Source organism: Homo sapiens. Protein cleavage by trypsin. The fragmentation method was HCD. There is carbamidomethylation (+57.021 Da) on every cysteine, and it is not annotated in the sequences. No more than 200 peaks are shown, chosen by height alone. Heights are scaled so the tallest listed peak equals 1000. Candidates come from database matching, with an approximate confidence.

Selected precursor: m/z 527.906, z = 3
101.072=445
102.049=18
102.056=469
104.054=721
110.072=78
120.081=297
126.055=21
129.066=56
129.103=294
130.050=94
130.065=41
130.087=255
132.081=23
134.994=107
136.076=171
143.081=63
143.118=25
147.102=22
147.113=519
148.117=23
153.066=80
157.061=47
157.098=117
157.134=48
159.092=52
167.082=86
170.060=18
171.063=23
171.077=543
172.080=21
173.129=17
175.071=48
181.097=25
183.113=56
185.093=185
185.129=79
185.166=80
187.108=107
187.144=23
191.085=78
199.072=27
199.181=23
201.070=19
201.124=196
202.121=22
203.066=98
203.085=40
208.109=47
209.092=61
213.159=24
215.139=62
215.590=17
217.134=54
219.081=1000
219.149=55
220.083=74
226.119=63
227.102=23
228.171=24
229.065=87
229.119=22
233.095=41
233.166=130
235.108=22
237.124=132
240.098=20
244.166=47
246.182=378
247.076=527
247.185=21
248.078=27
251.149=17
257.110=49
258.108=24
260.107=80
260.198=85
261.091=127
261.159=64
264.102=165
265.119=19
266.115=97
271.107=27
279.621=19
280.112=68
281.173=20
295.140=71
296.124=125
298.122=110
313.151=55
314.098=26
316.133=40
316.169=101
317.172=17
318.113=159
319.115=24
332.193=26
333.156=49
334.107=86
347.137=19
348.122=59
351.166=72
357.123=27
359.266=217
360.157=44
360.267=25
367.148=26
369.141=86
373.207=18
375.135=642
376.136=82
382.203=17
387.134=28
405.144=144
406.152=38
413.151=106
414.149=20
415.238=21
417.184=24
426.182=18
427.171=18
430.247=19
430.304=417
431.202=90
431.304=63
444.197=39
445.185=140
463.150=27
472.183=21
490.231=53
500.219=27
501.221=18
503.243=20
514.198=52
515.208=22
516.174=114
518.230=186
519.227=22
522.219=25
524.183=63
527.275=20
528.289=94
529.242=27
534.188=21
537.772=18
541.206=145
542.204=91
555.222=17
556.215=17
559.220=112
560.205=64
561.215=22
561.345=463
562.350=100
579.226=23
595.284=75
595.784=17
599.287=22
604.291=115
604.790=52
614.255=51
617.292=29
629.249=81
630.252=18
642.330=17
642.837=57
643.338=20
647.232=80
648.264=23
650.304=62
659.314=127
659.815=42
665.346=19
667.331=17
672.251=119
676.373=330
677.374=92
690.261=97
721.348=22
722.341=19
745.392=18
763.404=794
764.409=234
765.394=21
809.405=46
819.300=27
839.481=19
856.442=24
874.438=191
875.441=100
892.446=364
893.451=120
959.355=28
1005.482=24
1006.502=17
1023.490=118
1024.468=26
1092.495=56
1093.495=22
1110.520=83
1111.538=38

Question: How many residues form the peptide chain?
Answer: It has 14 residues.

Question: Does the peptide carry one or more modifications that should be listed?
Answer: Modifications to report: none.

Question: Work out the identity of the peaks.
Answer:
* 147.113 = y(1)
* 246.182 = y(2)
* 359.266 = y(3)
* 430.304 = y(4)
* 561.345 = y(5)
* 281.173 = y(5)^2
* 676.373 = y(6)
* 763.404 = y(7)
* 382.203 = y(7)^2
* 892.446 = y(8)
* 1023.490 = y(9)
* 1110.520 = y(10)
* 604.291 = y(11)^2
* 247.076 = b(2)
* 375.135 = b(3)
* 472.183 = b(4)
* 559.220 = b(5)
* 690.261 = b(6)
* 819.300 = b(7)
* 129.103 = y(1)-H2O
* 130.087 = y(1)-NH3
* 228.171 = y(2)-H2O
* 745.392 = y(7)-H2O
* 874.438 = y(8)-H2O
* 1005.482 = y(9)-H2O
* 503.243 = y(9)-H2O^2
* 595.284 = y(11)-H2O^2
* 659.314 = y(12)-H2O^2
* 229.065 = b(2)-H2O
* 357.123 = b(3)-H2O
* 541.206 = b(5)-H2O
* 672.251 = b(6)-H2O
* 219.081 = a(2)
* 347.137 = a(3)
* 157.098 = int. PS-CO
* 157.134 = int. AL-CO
* 167.082 = int. PS-H2O
* 175.071 = int. SD-CO
* 185.093 = int. PS
* 185.129 = int. AL
* 185.166 = int. LV-CO
* 203.066 = int. SD
* 203.085 = int. MA
* 213.159 = int. LV
* 226.119 = int. QP
* 233.095 = int. ME-CO
* 260.107 = int. MQ
* 261.091 = int. ME
* 295.140 = int. QPS-H2O
* 298.122 = int. PSM-H2O
* 313.151 = int. QPS
* 316.133 = int. PSM
* 316.169 = int. MAL
* 318.113 = int. DMA
* 334.107 = int. SDM
* 348.122 = int. SME
* 405.144 = int. SDMA
* 415.238 = int. MALV
* 463.150 = int. MESD
* 647.232 = int. PSMESD
* 101.072 = imm Q
* 102.056 = imm E
* 104.054 = imm M
* 148.117 = y(1) isotope
* 220.083 = a(2) isotope
* 247.185 = y(2) isotope
* 248.078 = b(2) isotope
* 317.172 = int. MAL isotope
* 319.115 = int. DMA isotope
* 360.267 = y(3) isotope
* 376.136 = b(3) isotope
* 406.152 = int. SDMA isotope
* 431.304 = y(4) isotope
* 562.350 = y(5) isotope
* 595.784 = y(11)-H2O^2 isotope
* 604.790 = y(11)^2 isotope
* 659.815 = y(12)-H2O^2 isotope
* 677.374 = y(6) isotope
* 764.409 = y(7) isotope
* 875.441 = y(8)-H2O isotope
* 893.451 = y(8) isotope

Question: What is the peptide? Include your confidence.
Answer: DMQPSMESDMALVK, probability 0.99

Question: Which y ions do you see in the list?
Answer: y1, y2, y3, y4, y5, y6, y7, y8, y9, y10 and y11.